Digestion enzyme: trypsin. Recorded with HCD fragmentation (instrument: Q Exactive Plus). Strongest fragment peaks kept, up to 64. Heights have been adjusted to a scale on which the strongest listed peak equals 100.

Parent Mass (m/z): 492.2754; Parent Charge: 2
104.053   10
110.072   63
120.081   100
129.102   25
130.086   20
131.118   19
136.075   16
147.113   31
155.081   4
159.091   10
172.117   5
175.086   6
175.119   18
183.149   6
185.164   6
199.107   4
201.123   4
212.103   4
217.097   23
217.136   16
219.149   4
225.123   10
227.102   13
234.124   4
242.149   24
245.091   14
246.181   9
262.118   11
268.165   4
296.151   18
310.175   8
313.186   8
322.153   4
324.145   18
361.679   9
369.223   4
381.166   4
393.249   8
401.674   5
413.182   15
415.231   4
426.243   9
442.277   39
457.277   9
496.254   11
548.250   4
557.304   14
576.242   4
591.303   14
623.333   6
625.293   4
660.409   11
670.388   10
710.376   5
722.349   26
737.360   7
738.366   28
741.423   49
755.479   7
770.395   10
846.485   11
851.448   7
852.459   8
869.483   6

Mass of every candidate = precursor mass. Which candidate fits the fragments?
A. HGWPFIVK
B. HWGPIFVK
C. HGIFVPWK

B. Tally of matched b and y ions: 6 for A, 9 for B and 2 for C.

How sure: secure, 99%
What each peak is: 110.07 imm H; 120.08 imm F; 129.10 y_1-H2O; 130.09 y_1-NH3; 147.11 y_1; 159.09 imm W; 246.18 y_2; 268.17 internal-GPI; 324.15 b_2; 381.17 b_3; 393.25 y_3; 415.23 y_7-NH3^2; 457.28 internal-PIFV; 591.30 b_5; 660.41 y_6; 710.38 a_6; 738.37 b_6; 846.49 y_7